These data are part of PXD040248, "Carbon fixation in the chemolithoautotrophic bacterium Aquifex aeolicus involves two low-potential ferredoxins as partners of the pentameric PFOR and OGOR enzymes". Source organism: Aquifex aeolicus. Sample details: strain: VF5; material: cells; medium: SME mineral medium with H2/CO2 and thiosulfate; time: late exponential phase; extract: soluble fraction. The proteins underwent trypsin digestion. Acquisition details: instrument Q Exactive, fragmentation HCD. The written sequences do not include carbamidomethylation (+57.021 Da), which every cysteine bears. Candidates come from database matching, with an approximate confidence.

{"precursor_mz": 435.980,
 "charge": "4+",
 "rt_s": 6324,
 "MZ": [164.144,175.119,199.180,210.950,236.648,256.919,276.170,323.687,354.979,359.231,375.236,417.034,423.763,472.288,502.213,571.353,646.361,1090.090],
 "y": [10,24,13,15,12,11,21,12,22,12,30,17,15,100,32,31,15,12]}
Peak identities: y1 175.119, y4(2+) 236.648, internal-FK 276.170, y3 375.236, y7(2+) 423.763, y4 472.288, b4 502.213, y5 571.353
Sequences that fit:
- KEEDM[Oxidation]FVFKVPSLR	0.90
Modifications: oxidation on M5 | Calculated monoisotopic mass: 1739.8916 Da | Matched intensity: 66% | Bonds covered: 6 of 13 | Species: Aquifex aeolicus | Residues the ladder does not order: K1-D4, M5-V7, F8-K9, S12-L13